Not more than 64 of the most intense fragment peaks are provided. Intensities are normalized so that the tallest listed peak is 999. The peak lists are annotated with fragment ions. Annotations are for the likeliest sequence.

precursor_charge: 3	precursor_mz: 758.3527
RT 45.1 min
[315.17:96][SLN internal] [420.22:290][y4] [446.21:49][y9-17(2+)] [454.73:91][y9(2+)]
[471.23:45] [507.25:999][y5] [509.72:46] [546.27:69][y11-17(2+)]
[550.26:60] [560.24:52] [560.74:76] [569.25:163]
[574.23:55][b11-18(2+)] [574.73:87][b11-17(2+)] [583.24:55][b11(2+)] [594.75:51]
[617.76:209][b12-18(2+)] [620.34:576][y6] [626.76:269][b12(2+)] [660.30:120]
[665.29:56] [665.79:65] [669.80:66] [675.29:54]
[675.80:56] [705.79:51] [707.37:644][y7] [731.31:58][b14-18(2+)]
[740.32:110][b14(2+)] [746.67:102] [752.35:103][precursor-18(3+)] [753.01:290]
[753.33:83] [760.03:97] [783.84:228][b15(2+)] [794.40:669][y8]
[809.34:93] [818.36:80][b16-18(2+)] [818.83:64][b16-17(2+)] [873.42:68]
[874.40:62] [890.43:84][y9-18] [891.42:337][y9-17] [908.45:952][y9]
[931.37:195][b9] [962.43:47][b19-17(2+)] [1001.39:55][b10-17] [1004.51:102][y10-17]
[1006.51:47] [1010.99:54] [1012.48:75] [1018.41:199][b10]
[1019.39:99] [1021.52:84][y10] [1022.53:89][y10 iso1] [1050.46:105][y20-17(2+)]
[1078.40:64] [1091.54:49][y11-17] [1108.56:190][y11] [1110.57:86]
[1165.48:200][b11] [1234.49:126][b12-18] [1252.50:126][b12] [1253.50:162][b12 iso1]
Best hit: GVSGDRDEN[Deamidated]SFSLNSSISSSAR
Confidence in the match: 80%
Next best: n/a

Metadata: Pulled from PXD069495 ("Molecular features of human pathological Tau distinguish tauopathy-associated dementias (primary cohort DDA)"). Sampled organism(s): Homo sapiens. Experimental condition: material: cerebral cortex; clinical group: chronic traumatic encephalopathy; extract: sarkosyl-insoluble fraction. Proteolysis: trypsin. Measurements were performed with timsTOF Pro as the instrument.